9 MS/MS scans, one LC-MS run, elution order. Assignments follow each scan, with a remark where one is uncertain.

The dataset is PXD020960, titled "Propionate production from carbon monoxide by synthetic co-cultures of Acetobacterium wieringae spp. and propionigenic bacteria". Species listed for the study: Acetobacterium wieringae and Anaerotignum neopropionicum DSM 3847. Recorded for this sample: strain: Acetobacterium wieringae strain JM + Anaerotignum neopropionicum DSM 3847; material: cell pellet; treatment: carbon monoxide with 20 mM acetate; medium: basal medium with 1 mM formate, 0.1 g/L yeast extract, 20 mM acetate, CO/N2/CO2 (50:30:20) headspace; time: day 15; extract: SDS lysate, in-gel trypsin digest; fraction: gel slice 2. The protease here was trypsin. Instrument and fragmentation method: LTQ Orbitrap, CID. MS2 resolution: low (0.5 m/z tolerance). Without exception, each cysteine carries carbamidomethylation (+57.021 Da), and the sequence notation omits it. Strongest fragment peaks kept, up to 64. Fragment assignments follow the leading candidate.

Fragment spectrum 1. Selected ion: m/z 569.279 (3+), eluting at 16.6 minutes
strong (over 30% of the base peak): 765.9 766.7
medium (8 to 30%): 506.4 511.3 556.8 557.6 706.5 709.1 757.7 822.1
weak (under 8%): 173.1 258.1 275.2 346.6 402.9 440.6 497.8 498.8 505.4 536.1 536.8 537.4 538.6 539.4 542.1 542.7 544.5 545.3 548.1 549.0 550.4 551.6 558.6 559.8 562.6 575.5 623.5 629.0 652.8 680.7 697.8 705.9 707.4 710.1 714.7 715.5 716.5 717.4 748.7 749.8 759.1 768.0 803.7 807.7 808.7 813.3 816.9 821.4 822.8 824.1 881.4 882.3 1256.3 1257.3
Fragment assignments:
  275.2 y2 +KK
  717.4 y14 2+
  768.0 y15 2+ +T
  506.4 y15-H2O 3+
Top candidate: GNTETAITDGDVEGAKK
Match confidence: tentative

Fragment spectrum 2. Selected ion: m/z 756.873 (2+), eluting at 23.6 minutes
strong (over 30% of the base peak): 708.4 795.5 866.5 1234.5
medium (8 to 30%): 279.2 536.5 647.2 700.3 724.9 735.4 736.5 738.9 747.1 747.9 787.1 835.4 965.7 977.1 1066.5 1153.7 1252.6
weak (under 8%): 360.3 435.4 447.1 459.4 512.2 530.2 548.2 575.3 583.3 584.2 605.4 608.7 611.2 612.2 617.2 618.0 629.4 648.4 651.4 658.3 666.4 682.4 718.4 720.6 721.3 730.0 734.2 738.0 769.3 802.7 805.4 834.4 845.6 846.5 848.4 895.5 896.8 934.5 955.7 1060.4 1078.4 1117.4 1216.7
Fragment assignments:
  279.2 y2 +PY
  435.4 y3 +R
  536.5 y4 +T
  651.4 y5 +D
  708.4 y6 +G
  795.5 y7 +S
  866.5 y8 +A
  965.7 y9 +V
  1066.5 y10 +T
  1153.7 y11 +S
  1252.6 y12 +V
  360.3 b3 +IM[Oxidation]V
  548.2 b5 +ST
  647.2 b6 +V
  718.4 b7 +A
  805.4 b8 +S
  1234.5 b12
  848.4 y8-H2O
  530.2 b5-H2O
  629.4 b6-H2O
  1216.7 b12-H2O
  700.3 b7-H2O or y13 2+
  747.9 p-H2O 2+
Top candidate: IM[Oxidation]VSTVASGDTRPY
Match confidence: confident
Share of listed intensity explained: 65% | Protein match: Tm-1-like ATP-binding domain-containing protein (ACWI_08340, A0A1F2PK02) | Residues: 123-136 | Specificity: one end was not made by the enzyme

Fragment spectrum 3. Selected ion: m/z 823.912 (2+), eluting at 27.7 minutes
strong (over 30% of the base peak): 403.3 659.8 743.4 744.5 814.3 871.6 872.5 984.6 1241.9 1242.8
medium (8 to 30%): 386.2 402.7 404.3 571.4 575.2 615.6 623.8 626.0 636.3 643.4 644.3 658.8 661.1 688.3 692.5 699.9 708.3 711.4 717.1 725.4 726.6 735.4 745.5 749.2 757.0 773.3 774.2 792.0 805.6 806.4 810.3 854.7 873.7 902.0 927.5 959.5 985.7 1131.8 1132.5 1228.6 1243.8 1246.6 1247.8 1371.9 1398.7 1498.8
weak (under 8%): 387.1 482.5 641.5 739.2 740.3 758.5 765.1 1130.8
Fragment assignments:
  959.5 y10
  688.3 b6
  927.5 b9 +PAA
  984.6 b10 +G
  1228.6 b12 +DE
  1398.7 b14 +VA
  773.3 y8-H2O
  758.5 y15-H2O 2+
  740.3 b15-H2O 2+
Top candidate: ILKDM[Oxidation]APAAGDEVAVM
Match confidence: leaning

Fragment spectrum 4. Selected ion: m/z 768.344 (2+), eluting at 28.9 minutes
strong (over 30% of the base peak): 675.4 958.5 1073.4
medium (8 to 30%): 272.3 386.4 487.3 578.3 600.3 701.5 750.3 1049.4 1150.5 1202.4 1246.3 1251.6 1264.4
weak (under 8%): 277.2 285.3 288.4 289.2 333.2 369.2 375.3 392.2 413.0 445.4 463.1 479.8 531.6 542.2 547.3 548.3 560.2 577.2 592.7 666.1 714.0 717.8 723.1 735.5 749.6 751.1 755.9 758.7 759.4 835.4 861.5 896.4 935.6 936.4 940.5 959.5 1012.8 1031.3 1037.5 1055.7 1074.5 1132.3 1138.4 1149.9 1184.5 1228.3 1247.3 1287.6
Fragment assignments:
  272.3 y2 +PR
  386.4 y3 +N
  487.3 y4 +T
  600.3 y5 +L
  701.5 y6 +T
  861.5 y7 +C
  958.5 y8 +P
  479.8 y8 2+
  1073.4 y9 +D
  1202.4 y10 +E
  463.1 b4
  578.3 b5 +D
  835.4 b7 +PC
  936.4 b8 +T
  1049.4 b9 +L
  1150.5 b10 +T
  1264.4 b11 +N
  369.2 y3-NH3
  940.5 y8-H2O
  1055.7 y9-H2O
  1184.5 y10-H2O
  560.2 b5-H2O
  1031.3 b9-H2O
  675.4 b6 or y11 2+
  759.4 p-H2O 2+
  959.5 y8 isotope
  1074.5 y9 isotope
Top candidate: N[Deamidated]AFEDPCTLTNPR
Match confidence: confident
Share of listed intensity explained: 74% | Protein match: Iron-containing alcohol dehydrogenase (FXB42_01820, A0A5D0WWM4) | Residues: 350-362

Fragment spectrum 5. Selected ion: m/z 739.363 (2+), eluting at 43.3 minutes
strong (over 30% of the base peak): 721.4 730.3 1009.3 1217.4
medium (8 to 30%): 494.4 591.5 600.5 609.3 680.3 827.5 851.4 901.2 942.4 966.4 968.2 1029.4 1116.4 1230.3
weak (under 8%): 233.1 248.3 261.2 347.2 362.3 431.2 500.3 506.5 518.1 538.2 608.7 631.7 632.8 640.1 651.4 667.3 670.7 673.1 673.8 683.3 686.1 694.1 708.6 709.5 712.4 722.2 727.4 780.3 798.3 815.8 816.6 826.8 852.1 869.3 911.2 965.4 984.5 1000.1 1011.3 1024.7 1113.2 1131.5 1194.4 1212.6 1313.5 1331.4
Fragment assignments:
  248.3 y2 +TK
  347.2 y3 +V
  494.4 y4 +F
  609.3 y5 +D
  680.3 y6 +A
  827.5 y7 +F
  942.4 y8 +D
  1029.4 y9 +S
  1116.4 y10 +S
  1217.4 y11 +T
  261.2 b2 +LF
  362.3 b3 +T
  651.4 b6 +SSD
  798.3 b7 +F
  869.3 b8 +A
  984.5 b9 +D
  1131.5 b10 +F
  1230.3 b11 +V
  1331.4 b12 +T
  591.5 y5-H2O
  600.5 y11-H2O 2+
  431.2 b4-H2O
  780.3 b7-H2O
  851.4 b8-H2O
  966.4 b9-H2O
  1212.6 b11-H2O
  1313.5 b12-H2O
  233.1 a2
  730.3 p-H2O 2+
Top candidate: LFTSSDFADFVTK
Match confidence: confident
Share of listed intensity explained: 62% | Specificity: one end was not made by the enzyme

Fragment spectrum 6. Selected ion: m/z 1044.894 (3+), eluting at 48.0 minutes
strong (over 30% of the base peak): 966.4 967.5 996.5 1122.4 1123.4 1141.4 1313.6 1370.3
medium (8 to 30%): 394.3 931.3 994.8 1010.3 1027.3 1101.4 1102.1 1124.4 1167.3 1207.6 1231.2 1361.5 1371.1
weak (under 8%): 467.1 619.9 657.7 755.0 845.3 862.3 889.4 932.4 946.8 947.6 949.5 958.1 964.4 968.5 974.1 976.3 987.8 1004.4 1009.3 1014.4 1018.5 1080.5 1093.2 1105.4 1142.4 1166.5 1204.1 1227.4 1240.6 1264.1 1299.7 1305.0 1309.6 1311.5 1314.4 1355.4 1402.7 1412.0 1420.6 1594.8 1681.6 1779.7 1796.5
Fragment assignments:
  394.3 y3 +TCN
  931.3 y8
  1141.4 y10 +PL
  1240.6 y11 +V
  1355.4 y12 +D
  1594.8 y15 +PAA
  1681.6 y16 +S
  1231.2 y23 2+
  619.9 b12 2+
  946.8 b19 2+
  996.5 b20 2+ +V
  1101.4 b22 2+ +PL
  1207.6 b24 2+ +PD
  1264.1 b25 2+ +L
  1313.6 b26 2+ +V
  1370.3 b27 2+ +I
  1420.6 b28 2+ +T
  1027.3 y9-NH3
  1123.4 y10-H2O
  1009.3 b10-NH3
  1361.5 b27-H2O 2+ or b27-NH3 2+
  932.4 y8 isotope
  1124.4 y10-H2O isotope
  1142.4 y10 isotope
Top candidate: ETAITGVKPEVLVNSPAADVPLPDLVITCN
Match confidence: fairly confident
Share of listed intensity explained: 54% | Protein match: R-phenyllactate dehydratase subunit alpha (fldB, A0A136WE19) | Residues: 101-130 | Specificity: one end was not made by the enzyme

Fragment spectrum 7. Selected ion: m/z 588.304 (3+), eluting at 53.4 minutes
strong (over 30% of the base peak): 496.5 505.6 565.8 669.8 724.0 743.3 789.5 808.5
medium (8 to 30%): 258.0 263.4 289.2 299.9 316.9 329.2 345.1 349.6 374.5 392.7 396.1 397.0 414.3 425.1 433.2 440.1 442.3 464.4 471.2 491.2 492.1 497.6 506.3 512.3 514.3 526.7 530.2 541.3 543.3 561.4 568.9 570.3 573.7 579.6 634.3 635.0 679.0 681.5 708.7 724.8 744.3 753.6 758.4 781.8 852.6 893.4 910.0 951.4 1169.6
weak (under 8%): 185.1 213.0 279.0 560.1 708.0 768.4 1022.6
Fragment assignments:
  425.1 y3 +FMK
  213.0 y3 2+
  496.5 y4 +A
  561.4 y10 2+
  724.0 y13 2+ +PVE
  789.5 y14 2+ +M
  414.3 b4
  464.4 b9 2+
  634.3 b12 2+ +QLV
  669.8 b13 2+ +A
  743.3 b14 2+ +F
  396.1 b4-H2O
  289.2 a3
Top candidate: NAMPVEGVEQLVAFMK
Match confidence: fairly confident
Share of listed intensity explained: 32% | Protein match: Phosphoserine aminotransferase (serC, A0A136WHW9) | Residues: 339-354 | Specificity: one end was not made by the enzyme

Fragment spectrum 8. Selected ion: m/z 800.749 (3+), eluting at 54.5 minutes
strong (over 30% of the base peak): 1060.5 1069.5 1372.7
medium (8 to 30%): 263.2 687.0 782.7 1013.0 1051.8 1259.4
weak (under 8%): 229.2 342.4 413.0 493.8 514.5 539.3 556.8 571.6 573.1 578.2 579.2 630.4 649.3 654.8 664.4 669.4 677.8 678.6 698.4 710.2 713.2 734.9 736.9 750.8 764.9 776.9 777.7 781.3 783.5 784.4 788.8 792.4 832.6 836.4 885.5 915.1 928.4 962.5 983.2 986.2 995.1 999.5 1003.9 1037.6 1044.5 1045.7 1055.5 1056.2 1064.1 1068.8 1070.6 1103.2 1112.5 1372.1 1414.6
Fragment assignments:
  263.2 y2 +PF
  836.4 y7
  1414.6 y13
  713.2 b6
  885.5 b8 +AT
  493.8 b9 2+ +T
  649.3 b12 2+ +PVD
  782.7 b15 2+ +PAV
  832.6 b16 2+ +V
  1013.0 b19 2+ +ETM
  1069.5 b20 2+ +L
  1060.5 b20-H2O 2+
Top candidate: IYLDHAATTPVDPAVVETMLPF
Match confidence: fairly confident
Share of listed intensity explained: 46% | Specificity: one end was not made by the enzyme

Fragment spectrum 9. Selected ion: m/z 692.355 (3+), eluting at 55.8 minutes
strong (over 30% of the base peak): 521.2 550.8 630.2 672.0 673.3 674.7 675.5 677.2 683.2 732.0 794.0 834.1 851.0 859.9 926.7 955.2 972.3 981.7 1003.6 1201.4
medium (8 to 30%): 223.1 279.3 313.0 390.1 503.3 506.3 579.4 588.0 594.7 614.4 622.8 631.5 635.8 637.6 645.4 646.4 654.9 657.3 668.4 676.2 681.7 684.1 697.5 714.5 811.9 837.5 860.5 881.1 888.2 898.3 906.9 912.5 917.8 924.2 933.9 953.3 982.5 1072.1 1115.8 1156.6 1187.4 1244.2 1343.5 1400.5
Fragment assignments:
  223.1 y2 +GF
  521.2 y5 +IGQ
  675.5 y7 +PG
  503.3 b5
  631.5 b7 +GA
  1003.6 b11
  594.7 b13 2+ +IA
  622.8 b14 2+ +G
  955.2 b22 2+
  657.3 y7-H2O
  714.5 y8-H2O
  390.1 b4 or y4-H2O
Top candidate: ACSAIGAGIAMIAGVGPGIGQGF
Match confidence: fairly confident
Share of listed intensity explained: 21% | Protein match: ATP synthase subunit c (atpE_2, A0A1F2PFR6) | Residues: 9-31 | Specificity: one end was not made by the enzyme